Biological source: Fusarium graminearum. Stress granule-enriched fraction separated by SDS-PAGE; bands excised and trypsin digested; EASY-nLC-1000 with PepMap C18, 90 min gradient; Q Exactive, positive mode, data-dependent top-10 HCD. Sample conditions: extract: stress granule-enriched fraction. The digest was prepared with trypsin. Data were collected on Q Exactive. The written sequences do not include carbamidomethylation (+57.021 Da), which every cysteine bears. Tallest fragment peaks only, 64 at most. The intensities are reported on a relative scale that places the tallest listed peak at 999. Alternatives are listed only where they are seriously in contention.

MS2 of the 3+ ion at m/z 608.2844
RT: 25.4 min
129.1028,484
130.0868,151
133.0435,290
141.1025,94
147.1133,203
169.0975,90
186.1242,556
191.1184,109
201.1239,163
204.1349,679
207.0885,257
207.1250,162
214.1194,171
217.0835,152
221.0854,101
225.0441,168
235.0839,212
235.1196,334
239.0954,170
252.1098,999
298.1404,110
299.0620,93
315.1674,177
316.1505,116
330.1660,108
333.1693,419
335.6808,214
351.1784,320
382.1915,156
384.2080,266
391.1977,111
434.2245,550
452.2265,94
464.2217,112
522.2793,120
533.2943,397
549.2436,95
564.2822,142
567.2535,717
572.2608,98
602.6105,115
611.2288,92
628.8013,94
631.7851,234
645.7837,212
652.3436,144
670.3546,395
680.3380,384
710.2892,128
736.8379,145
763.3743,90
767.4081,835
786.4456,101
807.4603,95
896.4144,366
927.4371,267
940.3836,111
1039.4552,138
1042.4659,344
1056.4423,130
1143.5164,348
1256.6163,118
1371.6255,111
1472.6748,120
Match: HNVTDLTDCPHVTEGK [99%]
Modifications: only the fixed ones | Elemental formula: C75H119N23O28S | Precursor error: -0.1 ppm | Share of listed intensity explained: 85% | Protein: Methyltransferase domain-containing protein (FUG_LOCUS178996, A0A2H3GPN3) | Protein positions: 102-117 | Order not fixed by the main ion series: H1-N2, T13-E14
Matched peaks: 129.1028 (y1-H2O); 130.0868 (y1-NH3); 133.0435 (C(cam) immonium); 147.1133 (y1); 186.1242 (y2-H2O); 201.1239 (int. VT); 204.1349 (y2); 207.1250 (int. PH-CO); 214.1194 (int. NV); 217.0835 (int. TD); 235.0839 (b2-NH3); 235.1196 (int. PH); 252.1098 (b2); 315.1674 (y3-H2O); 316.1505 (y3-NH3); 330.1660 (int. TDL); 333.1693 (b3-H2O); 335.6808 (y6^2); 351.1784 (b3); 382.1915 (b7-H2O^2); 384.2080 (y7^2); 391.1977 (b7^2); 434.2245 (y4); 452.2265 (b4); 464.2217 (y8^2); 533.2943 (y5); 549.2436 (b5-H2O); 564.2822 (int. PHVTE); 567.2535 (b5); 572.2608 (y10^2); 602.6105 (p-NH3^3); 628.8013 (y11^2); 645.7837 (b11^2); 652.3436 (y6-H2O); 670.3546 (y6); 680.3380 (b6); 736.8379 (y13^2); 763.3743 (b7-H2O); 767.4081 (y7); 896.4144 (b8); 927.4371 (y8); 1042.4659 (y9); 1056.4423 (b9); 1143.5164 (y10); 1371.6255 (y12); 1472.6748 (y13)